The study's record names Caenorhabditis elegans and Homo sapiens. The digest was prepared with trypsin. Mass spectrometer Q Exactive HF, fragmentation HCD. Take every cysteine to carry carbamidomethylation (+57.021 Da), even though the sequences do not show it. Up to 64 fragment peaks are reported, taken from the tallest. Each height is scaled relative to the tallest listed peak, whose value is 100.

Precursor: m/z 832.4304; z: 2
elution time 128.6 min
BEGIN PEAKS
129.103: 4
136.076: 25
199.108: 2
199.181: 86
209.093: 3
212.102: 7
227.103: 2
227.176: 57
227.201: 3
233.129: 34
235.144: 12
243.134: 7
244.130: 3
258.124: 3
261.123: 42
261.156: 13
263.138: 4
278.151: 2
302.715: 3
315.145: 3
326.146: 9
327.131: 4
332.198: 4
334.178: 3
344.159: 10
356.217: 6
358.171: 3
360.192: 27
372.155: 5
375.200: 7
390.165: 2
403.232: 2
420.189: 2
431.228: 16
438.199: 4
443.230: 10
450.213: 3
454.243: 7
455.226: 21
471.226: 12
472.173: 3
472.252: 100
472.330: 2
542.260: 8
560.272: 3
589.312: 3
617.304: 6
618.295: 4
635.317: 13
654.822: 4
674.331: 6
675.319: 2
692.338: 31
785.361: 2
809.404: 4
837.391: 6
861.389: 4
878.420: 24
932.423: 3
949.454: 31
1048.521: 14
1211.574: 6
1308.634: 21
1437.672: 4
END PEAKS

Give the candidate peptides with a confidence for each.
IIEPYVAWGYPNNK
ID confidence: 99%

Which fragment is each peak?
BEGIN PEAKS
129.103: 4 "y1-H2O+"
136.076: 25 "imm Y"
199.108: 2 "int(EP-CO)"
199.181: 86 "a2+"
209.093: 3 "int(EP-H2O)"
212.102: 7 "int(PN)"
227.103: 2 "int(EP)"
227.176: 57 "b2+"
227.201: 3 "?"
233.129: 34 "int(PY-CO)"
235.144: 12 "int(YV-CO)"
243.134: 7 "int(IE)"
244.130: 3 "y2-NH3+"
258.124: 3 "int(AW)"
261.123: 42 "int(PY)"
261.156: 13 "y2+"
263.138: 4 "int(YV)"
278.151: 2 "?"
302.715: 3 "?"
315.145: 3 "int(AWG)"
326.146: 9 "int(PNN)"
327.131: 4 "?"
332.198: 4 "?"
334.178: 3 "int(YVA)"
344.159: 10 "?"
356.217: 6 "b3+"
358.171: 3 "y3-NH3+"
360.192: 27 "int(PYV)"
372.155: 5 "int(EPY-H2O)"
375.200: 7 "y3+"
390.165: 2 "int(EPY)"
403.232: 2 "?"
420.189: 2 "?"
431.228: 16 "int(PYVA)"
438.199: 4 "?"
443.230: 10 "?"
450.213: 3 "?"
454.243: 7 "y4-H2O+"
455.226: 21 "y4-NH3+"
471.226: 12 "?"
472.173: 3 "?"
472.252: 100 "y4+"
472.330: 2 "?"
542.260: 8 "?"
560.272: 3 "?"
589.312: 3 "?"
617.304: 6 "int(PYVAW)"
618.295: 4 "y5-NH3+"
635.317: 13 "y5+"
654.822: 4 "y11++"
674.331: 6 "int(PYVAWG)"
675.319: 2 "y6-NH3+"
692.338: 31 "y6+"
785.361: 2 "?"
809.404: 4 "?"
837.391: 6 "?"
861.389: 4 "y7-NH3+"
878.420: 24 "y7+"
932.423: 3 "y8-NH3+"
949.454: 31 "y8+"
1048.521: 14 "y9+"
1211.574: 6 "y10+"
1308.634: 21 "y11+"
1437.672: 4 "y12+"
END PEAKS

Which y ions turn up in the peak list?
y2, y3, y4, y5, y6, y7, y8, y9, y10, y11 and y12.

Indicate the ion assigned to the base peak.
The peak at m/z 472.252 belongs to y4+, i.e. the last 4 residues (PNNK), charge 1+.